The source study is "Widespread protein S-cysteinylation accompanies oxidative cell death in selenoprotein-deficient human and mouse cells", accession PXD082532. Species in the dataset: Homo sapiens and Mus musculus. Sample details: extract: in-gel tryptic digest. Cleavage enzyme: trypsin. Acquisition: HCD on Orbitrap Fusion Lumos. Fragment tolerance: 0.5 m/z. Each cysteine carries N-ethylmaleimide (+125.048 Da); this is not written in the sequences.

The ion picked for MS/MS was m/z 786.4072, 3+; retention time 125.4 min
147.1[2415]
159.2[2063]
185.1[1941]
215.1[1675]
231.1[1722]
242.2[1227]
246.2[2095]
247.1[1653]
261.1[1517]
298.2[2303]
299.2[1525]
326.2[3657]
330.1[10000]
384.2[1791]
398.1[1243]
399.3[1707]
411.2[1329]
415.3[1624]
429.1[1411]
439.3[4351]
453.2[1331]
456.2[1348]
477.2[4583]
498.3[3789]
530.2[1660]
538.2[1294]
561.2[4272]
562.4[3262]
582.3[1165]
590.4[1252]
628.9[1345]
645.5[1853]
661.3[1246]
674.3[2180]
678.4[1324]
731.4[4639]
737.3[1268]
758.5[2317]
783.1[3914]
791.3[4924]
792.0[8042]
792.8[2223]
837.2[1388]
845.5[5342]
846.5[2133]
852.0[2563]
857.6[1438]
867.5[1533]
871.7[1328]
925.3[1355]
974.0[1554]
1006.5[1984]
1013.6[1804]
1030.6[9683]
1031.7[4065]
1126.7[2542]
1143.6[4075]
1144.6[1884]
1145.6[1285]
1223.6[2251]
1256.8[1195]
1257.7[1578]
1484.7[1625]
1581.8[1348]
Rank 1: DDVFLSVPCILGQNGISDLVK
Certainty: firm, 99%
Monoisotopic mass: 2356.1984 Da | Cleavages seen: 15 of 20 | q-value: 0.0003 | Order not fixed by the main ion series: S6-V7, G12-Q13, S17-L19
Fragment assignments:
147.1  y1
246.2  y2
561.2  y5
674.3  y6
731.4  y7
845.5  y8
1030.6  y10
1143.6  y11
1256.8  y12
628.9  y12++
1484.7  y13
1581.8  y14
791.3  y14++
231.1  b2
330.1  b3
477.2  b4
590.4  b5
1126.7  y11-NH3
846.5  y8 isotope
1031.7  y10 isotope
1144.6  y11 isotope